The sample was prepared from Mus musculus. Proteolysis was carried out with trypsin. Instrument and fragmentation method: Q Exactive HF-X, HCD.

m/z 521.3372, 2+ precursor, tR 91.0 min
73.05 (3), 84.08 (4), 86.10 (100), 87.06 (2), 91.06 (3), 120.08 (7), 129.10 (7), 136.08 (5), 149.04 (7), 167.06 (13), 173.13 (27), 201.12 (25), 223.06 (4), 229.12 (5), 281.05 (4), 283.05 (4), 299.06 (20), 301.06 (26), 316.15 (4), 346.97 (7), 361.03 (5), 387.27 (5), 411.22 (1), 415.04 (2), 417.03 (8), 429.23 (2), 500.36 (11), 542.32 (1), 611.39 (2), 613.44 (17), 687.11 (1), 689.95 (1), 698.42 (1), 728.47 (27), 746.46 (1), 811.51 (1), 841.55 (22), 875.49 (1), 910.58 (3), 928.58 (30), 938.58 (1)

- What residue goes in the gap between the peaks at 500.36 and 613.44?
  Measured gap 113.08 versus residue mass 113.08: a match to leucine or isoleucine (L/I).

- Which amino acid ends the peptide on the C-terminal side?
  L/I (leucine or isoleucine).

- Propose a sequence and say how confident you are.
  ISLDLLRVL
How sure: 0.99
Close rivals: none

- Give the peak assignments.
  86.10 is immonium L/I, 173.13 is a2, 201.12 is b2, 229.12 is int(LD), 316.15 is int(SLD), 387.27 is y3, 411.22 is b4-H2O, 429.23 is b4, 500.36 is y4, 542.32 is b5, 613.44 is y5, 728.47 is y6, 811.51 is b7, 841.55 is y7, 910.58 is b8, 928.58 is y8

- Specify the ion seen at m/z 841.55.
  It is y7 at m/z 841.55: the last 7 residues (LDLLRVL), charge 1+.